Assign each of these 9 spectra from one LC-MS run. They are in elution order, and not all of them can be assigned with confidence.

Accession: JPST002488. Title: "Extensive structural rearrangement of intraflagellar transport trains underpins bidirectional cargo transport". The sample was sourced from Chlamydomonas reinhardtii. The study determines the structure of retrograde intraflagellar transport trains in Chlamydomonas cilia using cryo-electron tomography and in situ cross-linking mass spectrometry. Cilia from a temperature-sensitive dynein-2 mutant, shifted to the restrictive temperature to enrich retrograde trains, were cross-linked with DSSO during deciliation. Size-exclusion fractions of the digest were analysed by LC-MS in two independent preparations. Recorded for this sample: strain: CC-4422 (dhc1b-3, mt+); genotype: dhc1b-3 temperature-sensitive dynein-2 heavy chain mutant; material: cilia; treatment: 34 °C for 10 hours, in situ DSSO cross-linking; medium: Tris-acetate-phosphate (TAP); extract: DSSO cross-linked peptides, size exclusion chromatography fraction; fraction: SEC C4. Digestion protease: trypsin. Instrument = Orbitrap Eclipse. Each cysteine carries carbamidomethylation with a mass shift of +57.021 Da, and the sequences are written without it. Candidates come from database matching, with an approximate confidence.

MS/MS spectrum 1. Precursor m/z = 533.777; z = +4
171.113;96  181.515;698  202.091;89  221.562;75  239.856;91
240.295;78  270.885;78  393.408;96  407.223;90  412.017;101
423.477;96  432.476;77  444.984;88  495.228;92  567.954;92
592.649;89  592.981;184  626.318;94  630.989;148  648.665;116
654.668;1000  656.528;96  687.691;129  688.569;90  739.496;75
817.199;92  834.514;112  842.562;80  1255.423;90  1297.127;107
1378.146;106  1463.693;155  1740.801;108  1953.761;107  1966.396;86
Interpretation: none found

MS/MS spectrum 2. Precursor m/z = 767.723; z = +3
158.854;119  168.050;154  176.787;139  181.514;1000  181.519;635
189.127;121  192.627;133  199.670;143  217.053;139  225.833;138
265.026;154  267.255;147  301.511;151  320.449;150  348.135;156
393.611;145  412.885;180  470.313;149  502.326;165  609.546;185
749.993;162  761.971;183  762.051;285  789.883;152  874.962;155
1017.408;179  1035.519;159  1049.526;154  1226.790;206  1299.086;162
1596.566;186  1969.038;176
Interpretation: none found

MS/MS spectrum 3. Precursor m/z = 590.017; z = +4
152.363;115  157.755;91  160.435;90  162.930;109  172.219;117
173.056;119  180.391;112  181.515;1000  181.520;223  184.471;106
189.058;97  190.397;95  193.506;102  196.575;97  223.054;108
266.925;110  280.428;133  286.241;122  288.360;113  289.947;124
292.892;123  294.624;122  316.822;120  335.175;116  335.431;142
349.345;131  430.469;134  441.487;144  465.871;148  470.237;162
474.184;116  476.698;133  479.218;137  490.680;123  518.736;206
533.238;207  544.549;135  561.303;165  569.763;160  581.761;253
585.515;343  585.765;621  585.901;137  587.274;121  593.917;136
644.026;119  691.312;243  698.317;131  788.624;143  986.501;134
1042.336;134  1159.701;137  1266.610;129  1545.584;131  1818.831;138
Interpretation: no reliable match

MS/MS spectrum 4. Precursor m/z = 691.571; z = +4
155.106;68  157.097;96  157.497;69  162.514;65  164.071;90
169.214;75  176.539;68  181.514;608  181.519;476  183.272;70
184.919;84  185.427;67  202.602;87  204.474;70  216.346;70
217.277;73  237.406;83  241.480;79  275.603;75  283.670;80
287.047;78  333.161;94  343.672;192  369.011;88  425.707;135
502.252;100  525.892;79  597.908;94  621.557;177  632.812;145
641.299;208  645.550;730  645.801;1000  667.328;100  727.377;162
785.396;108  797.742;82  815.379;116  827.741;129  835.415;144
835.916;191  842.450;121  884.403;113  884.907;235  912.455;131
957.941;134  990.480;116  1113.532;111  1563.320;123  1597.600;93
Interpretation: unassigned

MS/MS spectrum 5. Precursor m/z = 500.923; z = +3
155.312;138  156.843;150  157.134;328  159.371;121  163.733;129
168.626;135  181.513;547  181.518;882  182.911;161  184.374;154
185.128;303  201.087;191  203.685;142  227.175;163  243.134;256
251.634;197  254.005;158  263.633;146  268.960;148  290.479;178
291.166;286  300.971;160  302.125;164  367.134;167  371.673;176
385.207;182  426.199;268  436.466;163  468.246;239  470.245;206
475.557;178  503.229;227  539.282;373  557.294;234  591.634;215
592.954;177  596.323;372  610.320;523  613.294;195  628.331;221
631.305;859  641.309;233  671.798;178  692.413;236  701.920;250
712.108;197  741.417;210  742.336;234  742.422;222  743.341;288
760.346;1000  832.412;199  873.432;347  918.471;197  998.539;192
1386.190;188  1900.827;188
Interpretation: no reliable match

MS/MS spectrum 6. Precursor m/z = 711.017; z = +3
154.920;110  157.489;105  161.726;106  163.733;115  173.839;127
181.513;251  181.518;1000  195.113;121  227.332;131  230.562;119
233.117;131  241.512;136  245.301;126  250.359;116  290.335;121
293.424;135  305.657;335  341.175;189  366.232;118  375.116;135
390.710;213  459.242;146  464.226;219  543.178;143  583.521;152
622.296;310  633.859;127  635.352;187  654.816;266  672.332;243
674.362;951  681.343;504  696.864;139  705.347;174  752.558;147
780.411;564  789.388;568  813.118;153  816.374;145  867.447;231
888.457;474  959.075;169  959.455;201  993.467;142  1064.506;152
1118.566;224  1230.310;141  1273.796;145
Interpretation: none found

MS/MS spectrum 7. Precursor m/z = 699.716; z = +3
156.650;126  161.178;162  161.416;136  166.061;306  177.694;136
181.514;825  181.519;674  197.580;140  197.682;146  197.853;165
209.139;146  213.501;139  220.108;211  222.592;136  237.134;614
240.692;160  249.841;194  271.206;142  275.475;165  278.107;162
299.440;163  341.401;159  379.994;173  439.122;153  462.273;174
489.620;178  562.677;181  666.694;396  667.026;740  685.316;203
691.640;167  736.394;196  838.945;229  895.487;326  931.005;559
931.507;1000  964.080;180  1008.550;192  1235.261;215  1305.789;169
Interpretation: VHALWINMREEPVVYIK
Confidence: tentative
Alternative assignments: none
Assignments:
156.650;126 [n/a]  161.178;162 [n/a]  161.416;136 [n/a]  166.061;306 [n/a]  177.694;136 [n/a]
181.514;825 [n/a]  181.519;674 [n/a]  197.580;140 [n/a]  197.682;146 [n/a]  197.853;165 [n/a]
209.139;146 [a2+]  213.501;139 [n/a]  220.108;211 [n/a]  222.592;136 [n/a]  237.134;614 [b2+]
240.692;160 [n/a]  249.841;194 [n/a]  271.206;142 [n/a]  275.475;165 [n/a]  278.107;162 [n/a]
299.440;163 [n/a]  341.401;159 [n/a]  379.994;173 [n/a]  439.122;153 [n/a]  462.273;174 [n/a]
489.620;178 [n/a]  562.677;181 [n/a]  666.694;396 [y16+++]  667.026;740 [y16+++ M+1]  685.316;203 [n/a]
691.640;167 [n/a]  736.394;196 [n/a]  838.945;229 [y13++]  895.487;326 [y14++]  931.005;559 [y15++]
931.507;1000 [y15++ M+1]  964.080;180 [n/a]  1008.550;192 [n/a]  1235.261;215 [n/a]  1305.789;169 [n/a]

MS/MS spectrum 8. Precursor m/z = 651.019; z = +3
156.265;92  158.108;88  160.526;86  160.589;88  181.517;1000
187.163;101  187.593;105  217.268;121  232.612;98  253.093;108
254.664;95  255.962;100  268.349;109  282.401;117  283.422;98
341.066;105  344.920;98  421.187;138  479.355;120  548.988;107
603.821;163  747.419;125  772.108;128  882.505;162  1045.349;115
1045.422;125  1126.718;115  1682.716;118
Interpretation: LGLRDEVVHDAVLLMDR
Confidence: tentative
Alternative assignments: none
Assignments:
156.265;92 [n/a]  158.108;88 [n/a]  160.526;86 [n/a]  160.589;88 [n/a]  181.517;1000 [n/a]
187.163;101 [n/a]  187.593;105 [n/a]  217.268;121 [n/a]  232.612;98 [n/a]  253.093;108 [n/a]
254.664;95 [n/a]  255.962;100 [n/a]  268.349;109 [n/a]  282.401;117 [n/a]  283.422;98 [n/a]
341.066;105 [n/a]  344.920;98 [n/a]  421.187;138 [y3+]  479.355;120 [n/a]  548.988;107 [n/a]
603.821;163 [n/a]  747.419;125 [n/a]  772.108;128 [n/a]  882.505;162 [b8+]  1045.349;115 [n/a]
1045.422;125 [n/a]  1126.718;115 [n/a]  1682.716;118 [n/a]

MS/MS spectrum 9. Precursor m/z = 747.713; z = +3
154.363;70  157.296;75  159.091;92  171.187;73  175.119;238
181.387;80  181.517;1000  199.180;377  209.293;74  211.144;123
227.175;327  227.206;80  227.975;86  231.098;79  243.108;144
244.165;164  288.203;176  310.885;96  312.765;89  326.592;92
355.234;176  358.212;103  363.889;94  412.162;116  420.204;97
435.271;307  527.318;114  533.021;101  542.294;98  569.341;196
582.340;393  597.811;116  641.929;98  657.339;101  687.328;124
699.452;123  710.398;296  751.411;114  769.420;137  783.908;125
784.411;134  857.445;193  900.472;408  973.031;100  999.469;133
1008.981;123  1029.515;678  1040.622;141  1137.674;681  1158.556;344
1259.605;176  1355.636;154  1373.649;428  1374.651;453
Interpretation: unidentified